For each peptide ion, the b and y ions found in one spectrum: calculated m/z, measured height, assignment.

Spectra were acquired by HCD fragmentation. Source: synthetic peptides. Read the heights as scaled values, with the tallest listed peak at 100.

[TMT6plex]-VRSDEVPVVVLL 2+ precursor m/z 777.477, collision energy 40
132.102 1 y1
245.186 10 y2
443.323 1 y4
458.258 25 b6 2+
506.785 100 b7 2+
556.319 92 b8 2+
605.853 31 b9 2+
655.388 3 b10 2+
687.399 11 b4
816.441 14 b5
915.510 16 b6
1012.562 1 b7
1111.631 16 b8
1210.699 9 b9
1309.768 2 b10

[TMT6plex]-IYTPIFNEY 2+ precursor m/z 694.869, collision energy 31
182.081 5 y1
311.124 2 y2
343.254 6 b1
425.167 2 y3
506.318 10 b2
607.365 55 b3
704.418 2 b4
817.502 100 b5
964.570 31 b6
1078.613 12 b7
1207.656 3 b8

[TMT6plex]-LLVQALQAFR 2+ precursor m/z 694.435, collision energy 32
175.119 50 y1
322.187 8 y2
343.254 100 b1
393.224 9 y3
456.338 73 b2
521.283 9 y4
555.407 50 b3
634.367 12 y5
683.465 37 b4
705.404 24 y6
754.502 55 b5
833.463 52 y7
867.586 35 b6
932.531 62 y8
995.645 24 b7
1045.615 88 y9
1066.682 23 b8
1213.751 14 b9

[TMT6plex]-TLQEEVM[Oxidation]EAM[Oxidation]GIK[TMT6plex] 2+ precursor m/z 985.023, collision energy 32
331.218 50 b1
376.276 100 y1
444.302 44 b2
489.360 12 y2
546.381 50 y3
572.361 50 b3
693.417 12 y4
701.403 44 b4
764.454 19 y5
830.446 69 b5
893.496 12 y6
929.514 56 b6
1205.592 12 b8
1276.629 12 b9